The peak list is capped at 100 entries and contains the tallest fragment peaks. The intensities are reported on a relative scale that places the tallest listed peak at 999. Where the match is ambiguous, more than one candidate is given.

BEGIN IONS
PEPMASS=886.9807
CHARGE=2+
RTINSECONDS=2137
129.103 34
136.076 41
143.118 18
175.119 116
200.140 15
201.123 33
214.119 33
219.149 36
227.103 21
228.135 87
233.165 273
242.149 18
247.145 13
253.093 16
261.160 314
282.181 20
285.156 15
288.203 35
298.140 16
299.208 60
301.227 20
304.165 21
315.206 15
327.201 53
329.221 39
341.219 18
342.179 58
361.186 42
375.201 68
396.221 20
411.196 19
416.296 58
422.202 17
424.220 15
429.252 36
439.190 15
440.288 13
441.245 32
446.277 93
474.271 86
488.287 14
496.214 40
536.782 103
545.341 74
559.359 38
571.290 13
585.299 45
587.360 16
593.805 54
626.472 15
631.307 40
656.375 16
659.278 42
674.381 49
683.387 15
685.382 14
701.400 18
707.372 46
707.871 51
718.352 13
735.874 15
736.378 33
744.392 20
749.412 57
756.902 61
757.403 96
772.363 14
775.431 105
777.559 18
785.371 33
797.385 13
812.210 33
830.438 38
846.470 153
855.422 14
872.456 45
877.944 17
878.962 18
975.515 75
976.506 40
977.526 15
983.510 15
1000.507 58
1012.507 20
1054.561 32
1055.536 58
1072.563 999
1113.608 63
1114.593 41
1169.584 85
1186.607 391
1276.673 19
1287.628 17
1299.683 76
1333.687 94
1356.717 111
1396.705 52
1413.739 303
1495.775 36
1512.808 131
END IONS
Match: IFVGGLNPEATEEKIR
Assignment confidence: secure
Mods: none
Calculated mass: 1771.9468 Da
Precursor error: -0.0 ppm
Intensity explained: 76%
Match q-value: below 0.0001
Neutral mass: 1771.947 Da
Stretches of unproven order: none
Peak assignments:
  1072.563 y(9)
  1186.607 y(10)
  261.160 b(2)
  1413.739 y(13)
  233.165 a(2)
  846.470 y(7)
  1512.808 y(14)
  175.119 y(1)
  1356.717 y(12)
  775.431 y(6)
  536.782 y(9)(2+)
  757.403 y(14)(2+) 13C
  446.277 a(5)
  228.135 internal-LN
  474.271 b(5)
  1169.584 y(10)-17
  1299.683 y(11)
  975.515 y(8)
  545.341 y(4)
  756.902 y(14)(2+)
  416.296 y(3)
  342.179 internal-GGLN
  1055.536 y(9)-17
  593.805 y(10)(2+)
  327.201 internal-VGGL
  1396.705 y(13)-17
  707.871 y(13)(2+) 13C
  674.381 y(5)
  707.372 y(13)(2+)
  585.299 y(10)-17(2+)
  361.186 internal-FVGG
  830.438 y(15)(2+)
  559.359 a(6)
  1495.775 y(14)-17
  219.149 internal-FV-28
  288.203 y(2)
  214.119 internal-VGG
  1054.561 y(9)-18
  227.103 internal-PE
  304.165 internal-FVG
  701.400 b(7)
  587.360 b(6)
  656.375 y(5)-18
  298.140 internal-PEA
  285.156 internal-GLN
  683.387 b(7)-18
  200.140 internal-LN-28
  247.145 internal-FV

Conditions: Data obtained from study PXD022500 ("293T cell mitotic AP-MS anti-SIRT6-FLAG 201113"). The material is from Homo sapiens. Sample conditions: strain: HEK293T; material: cells; treatment: paclitaxel (mitotic arrest); time: mitosis; medium: DMEM with 10% fetal bovine serum; extract: anti-FLAG immunoprecipitation, in-gel digest. The digestion used trypsin. Spectra from Q Exactive HF, fragmentation method HCD.